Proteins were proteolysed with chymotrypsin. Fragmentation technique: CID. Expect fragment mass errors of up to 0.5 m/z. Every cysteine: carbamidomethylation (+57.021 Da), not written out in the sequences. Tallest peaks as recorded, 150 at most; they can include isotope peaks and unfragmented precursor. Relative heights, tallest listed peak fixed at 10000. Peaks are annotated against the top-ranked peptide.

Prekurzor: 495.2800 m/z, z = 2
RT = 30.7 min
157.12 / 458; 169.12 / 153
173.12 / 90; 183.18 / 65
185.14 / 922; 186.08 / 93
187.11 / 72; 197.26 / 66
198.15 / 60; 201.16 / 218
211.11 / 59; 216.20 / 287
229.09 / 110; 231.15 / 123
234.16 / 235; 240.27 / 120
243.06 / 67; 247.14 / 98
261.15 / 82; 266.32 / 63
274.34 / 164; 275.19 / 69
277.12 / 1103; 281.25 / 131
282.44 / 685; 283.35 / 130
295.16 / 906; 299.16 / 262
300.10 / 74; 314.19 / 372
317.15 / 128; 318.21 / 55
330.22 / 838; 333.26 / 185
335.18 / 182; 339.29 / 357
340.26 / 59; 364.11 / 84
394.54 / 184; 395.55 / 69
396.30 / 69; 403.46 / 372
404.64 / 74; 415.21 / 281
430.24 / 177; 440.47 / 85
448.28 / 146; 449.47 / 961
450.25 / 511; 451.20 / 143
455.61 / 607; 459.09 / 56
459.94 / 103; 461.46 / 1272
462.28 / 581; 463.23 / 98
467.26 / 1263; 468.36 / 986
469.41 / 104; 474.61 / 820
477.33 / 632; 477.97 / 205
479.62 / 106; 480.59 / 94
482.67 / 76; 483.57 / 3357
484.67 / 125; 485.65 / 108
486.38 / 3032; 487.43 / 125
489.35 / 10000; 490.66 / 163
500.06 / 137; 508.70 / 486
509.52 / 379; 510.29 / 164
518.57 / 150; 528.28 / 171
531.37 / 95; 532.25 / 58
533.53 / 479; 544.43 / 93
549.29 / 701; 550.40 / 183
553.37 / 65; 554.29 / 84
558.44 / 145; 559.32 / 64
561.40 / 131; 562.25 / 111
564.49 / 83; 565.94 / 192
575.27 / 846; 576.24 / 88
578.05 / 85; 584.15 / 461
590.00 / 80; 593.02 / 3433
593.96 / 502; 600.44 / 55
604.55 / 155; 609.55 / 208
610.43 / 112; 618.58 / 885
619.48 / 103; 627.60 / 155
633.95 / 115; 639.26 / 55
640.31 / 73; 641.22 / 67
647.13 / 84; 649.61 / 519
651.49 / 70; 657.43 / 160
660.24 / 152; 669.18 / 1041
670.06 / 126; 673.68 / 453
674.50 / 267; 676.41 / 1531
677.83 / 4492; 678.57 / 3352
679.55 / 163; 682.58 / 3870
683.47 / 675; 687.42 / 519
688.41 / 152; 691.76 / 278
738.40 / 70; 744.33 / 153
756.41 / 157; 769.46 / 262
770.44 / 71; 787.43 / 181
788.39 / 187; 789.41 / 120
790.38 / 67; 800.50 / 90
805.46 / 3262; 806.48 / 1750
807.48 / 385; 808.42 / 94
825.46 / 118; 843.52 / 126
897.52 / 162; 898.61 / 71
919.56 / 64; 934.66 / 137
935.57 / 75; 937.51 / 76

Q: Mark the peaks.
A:
234.16 y2
575.27 y5
676.41 y6
805.46 y7
403.46 y7 2+
185.14 b2
314.19 b3
415.21 b4
216.20 y2-H2O
157.12 a2
486.38 p-H2O 2+
576.24 y5 isotope
806.48 y7 isotope

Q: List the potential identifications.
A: ALETIEVSK
Assignment confidence: 0.99